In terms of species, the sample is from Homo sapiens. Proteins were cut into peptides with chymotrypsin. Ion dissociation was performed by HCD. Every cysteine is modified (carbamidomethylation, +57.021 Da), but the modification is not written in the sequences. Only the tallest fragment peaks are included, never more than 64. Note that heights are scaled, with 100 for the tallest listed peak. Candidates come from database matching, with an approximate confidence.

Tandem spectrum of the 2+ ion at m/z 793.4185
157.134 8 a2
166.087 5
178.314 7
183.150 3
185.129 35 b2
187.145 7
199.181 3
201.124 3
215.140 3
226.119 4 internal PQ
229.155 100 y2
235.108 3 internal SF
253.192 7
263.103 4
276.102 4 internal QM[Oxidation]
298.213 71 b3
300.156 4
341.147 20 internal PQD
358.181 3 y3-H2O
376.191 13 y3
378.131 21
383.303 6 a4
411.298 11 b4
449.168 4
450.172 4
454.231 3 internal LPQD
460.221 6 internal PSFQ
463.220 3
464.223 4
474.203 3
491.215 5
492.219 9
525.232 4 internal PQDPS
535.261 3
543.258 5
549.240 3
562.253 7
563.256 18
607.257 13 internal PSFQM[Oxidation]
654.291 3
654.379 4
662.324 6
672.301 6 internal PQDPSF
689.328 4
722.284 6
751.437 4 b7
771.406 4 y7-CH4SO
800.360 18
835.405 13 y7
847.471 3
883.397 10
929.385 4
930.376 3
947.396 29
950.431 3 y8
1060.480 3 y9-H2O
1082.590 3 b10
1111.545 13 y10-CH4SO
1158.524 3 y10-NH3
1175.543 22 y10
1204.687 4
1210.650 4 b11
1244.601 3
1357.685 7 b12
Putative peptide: AILLPQDPSFQM[Oxidation]PL - high
Precursor mass error: +0.2 ppm
Bond coverage: 8 of 13
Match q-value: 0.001
Source protein: Galectin-3-binding protein (LGALS3BP, Q08380)
Measured neutral mass: 1584.822 Da
Residues the ladder does not order: A1-I2, P5-Q6, P8-F10, P13-L14